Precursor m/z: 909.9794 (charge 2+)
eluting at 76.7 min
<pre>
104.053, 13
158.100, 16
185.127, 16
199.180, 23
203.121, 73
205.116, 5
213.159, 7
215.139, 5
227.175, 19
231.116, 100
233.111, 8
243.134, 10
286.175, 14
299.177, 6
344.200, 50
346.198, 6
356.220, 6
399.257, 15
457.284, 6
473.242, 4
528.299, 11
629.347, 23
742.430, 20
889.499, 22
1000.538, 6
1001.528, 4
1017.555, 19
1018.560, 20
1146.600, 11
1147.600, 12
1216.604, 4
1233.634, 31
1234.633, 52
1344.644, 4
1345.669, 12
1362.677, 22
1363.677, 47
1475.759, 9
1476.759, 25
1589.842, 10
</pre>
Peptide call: MVLLESEQFLTELTR[Label:13C(6)15N(4)] (0.99)
Modifications: a heavy SILAC label on R15; Formula: C74[13C]6H133N15[15N]4O26S; Calculated mass: 1817.9473 Da; Share of listed intensity explained: 74%; Source protein: Signal recognition particle 14 kDa protein (SRP14, P37108); Species: Homo sapiens; Precursor neutral mass: 1817.944 Da; Order not fixed by the main ion series: M1-V2
Fragment ions:
* 185.13 = y1
* 286.18 = y2
* 399.26 = y3
* 528.30 = y4
* 629.35 = y5
* 742.43 = y6
* 889.50 = y7
* 1017.56 = y8
* 1146.60 = y9
* 1233.63 = y10
* 1362.68 = y11
* 1475.76 = y12
* 231.12 = b2
* 344.20 = b3
* 457.28 = b4
* 1000.54 = y8-17
* 1216.60 = y10-17
* 203.12 = a2
* 199.18 = int. LL-28
* 213.16 = int. VL
* 215.14 = int. LT
* 227.18 = int. LL
* 243.13 = int. LE
* 356.22 = int. LLE
* 104.05 = imm M
* 1018.56 = y8 iso1
* 1147.60 = y9 iso1

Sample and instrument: The biological source of the sample is Homo sapiens. The sample: strain: HEK293T; material: nuclear extract pull-down; extract: mononucleosome pull-down, in-gel digest; bait: H2AK119ub1 mononucleosome and unmodified H2A mononucleosome mixed. Digestion of the proteins employed trypsin. Instrument and fragmentation method: Q Exactive, HCD.